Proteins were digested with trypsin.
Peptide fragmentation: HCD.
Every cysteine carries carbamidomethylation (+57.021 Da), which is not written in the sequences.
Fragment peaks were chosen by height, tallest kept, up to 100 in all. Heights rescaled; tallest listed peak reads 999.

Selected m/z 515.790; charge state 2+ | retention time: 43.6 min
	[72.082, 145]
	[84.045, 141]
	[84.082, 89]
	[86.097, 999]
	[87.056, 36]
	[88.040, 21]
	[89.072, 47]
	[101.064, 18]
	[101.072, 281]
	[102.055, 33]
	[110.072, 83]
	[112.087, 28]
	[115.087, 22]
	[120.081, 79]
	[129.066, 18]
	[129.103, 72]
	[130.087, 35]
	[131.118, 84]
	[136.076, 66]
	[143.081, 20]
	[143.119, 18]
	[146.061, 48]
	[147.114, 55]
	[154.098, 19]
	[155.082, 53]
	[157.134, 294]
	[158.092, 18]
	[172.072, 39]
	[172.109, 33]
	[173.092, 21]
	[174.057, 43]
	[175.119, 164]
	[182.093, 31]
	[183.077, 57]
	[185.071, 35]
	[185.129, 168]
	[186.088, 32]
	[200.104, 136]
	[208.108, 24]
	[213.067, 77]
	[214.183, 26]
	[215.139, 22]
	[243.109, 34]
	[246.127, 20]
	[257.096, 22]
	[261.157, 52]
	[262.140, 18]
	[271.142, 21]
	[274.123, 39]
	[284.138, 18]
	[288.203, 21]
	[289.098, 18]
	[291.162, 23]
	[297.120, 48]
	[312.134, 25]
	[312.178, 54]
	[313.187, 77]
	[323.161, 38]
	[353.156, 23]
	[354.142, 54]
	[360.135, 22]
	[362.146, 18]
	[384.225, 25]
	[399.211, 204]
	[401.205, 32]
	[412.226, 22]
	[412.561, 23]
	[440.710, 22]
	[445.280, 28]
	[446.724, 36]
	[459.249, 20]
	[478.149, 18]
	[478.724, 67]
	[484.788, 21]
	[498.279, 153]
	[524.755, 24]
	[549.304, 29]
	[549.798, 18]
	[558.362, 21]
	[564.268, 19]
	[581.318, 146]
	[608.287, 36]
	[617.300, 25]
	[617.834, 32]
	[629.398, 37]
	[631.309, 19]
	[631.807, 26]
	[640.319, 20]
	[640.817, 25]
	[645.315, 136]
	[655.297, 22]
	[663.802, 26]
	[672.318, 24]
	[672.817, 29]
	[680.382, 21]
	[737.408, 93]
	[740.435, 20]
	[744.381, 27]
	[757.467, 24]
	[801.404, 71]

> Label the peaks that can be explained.
- Imm-Q-NH3, 84.045
- Imm-K-NH3, 84.082
- Imm-L/I, 86.097
- Imm-N, 87.056
- Imm-Q, 101.072
- y1-H2O, 129.103
- y1-NH3, 130.087
- y1, 147.114
- a2, 246.127
- y2, 261.157
- b2, 274.123
- int QAL, 313.187
- int CQA, 360.135
- int QALA, 384.225
- y4, 445.280
- y8++, 459.249
- y5, 558.362
- y6, 629.398
- b6-NH3, 640.319
- y7-NH3, 740.435
- y7, 757.467

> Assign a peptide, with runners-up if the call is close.
LCQALAINK
Match confidence: high, 99%